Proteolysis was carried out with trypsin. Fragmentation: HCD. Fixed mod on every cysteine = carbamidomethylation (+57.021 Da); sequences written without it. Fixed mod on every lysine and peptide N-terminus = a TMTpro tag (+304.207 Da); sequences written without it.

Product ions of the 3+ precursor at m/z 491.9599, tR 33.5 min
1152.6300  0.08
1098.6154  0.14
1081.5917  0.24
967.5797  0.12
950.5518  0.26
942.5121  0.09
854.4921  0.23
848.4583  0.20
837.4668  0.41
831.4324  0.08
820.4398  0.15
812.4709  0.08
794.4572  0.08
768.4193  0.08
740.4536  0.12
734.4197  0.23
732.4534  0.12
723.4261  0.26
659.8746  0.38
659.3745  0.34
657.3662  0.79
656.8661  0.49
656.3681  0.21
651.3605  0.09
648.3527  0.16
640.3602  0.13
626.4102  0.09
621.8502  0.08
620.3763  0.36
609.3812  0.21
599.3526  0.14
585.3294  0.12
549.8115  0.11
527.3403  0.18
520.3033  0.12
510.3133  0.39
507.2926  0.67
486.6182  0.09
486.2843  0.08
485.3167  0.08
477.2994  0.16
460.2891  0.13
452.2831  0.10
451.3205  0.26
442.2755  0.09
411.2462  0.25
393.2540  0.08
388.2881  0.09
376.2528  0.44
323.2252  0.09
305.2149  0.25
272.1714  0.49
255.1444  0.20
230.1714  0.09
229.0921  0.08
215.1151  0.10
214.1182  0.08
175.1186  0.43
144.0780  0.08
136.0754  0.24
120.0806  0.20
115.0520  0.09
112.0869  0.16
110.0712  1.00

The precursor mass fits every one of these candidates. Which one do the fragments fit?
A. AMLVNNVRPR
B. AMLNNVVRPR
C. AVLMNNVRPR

B fits best. The counts of b and y ions that match are 10 for A, 14 for B and 6 for C.

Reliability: confident
Ion assignments: 175.1186 y1, 272.1714 y2, 527.3403 y4, 626.4102 y5, 740.4536 y6, 854.4921 y7, 967.5797 y8, 1098.6154 y9, 549.8115 y9^2, 376.2528 b1, 507.2926 b2, 620.3763 b3, 734.4197 b4, 848.4583 b5, 255.1444 y2-NH3, 411.2462 y3-NH3, 510.3133 y4-NH3, 609.3812 y5-NH3, 723.4261 y6-NH3, 837.4668 y7-NH3, 950.5518 y8-NH3, 1081.5917 y9-NH3, 831.4324 b5-NH3, 486.2843 precursor-NH3^3, 214.1182 internal NV, 229.0921 internal NN, 112.0869 Imm-R-NH3, 305.2149 intact tag, 486.6182 precursor-NH3^3 M+1